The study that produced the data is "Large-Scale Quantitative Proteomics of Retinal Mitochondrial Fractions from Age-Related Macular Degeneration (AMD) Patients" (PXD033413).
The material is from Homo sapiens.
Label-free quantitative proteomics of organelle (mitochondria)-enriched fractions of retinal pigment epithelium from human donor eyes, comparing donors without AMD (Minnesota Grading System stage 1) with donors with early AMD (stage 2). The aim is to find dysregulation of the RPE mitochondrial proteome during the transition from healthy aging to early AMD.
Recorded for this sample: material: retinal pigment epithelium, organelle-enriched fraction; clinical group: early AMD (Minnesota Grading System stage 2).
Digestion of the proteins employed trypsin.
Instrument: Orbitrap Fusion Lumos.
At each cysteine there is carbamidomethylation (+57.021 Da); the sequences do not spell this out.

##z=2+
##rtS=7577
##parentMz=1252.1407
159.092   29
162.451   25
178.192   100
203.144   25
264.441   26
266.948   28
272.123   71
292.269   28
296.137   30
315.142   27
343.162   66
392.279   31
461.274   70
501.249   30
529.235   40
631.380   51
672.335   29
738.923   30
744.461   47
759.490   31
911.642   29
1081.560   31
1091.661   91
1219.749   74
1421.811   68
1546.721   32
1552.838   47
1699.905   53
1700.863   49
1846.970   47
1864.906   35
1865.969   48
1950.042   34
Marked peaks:
- y4, 461.274
- y6, 631.380
- y7, 744.461
- y10, 1091.661
- y11, 1219.749
- y13, 1421.811
- y14, 1552.838
- y15, 1699.905
- y16, 1846.970
- b3, 272.123
- b4, 343.162
- b5, 529.235
- int WQ, 315.142
- W immonium, 159.092
Plausible peptides: {"AEAAWQFFMSDKPLHLAVSLNK": "high, 99%"}
Chemical formula: C116H175N29O31S | Calculated monoisotopic mass: 2502.2730 Da | Error: -2.4 ppm | Bonds covered: 12 of 21 | Species: Homo sapiens | Order not fixed by the main ion series: A1-A3, S10-D11, P13-H15, A17-V18, S19-K22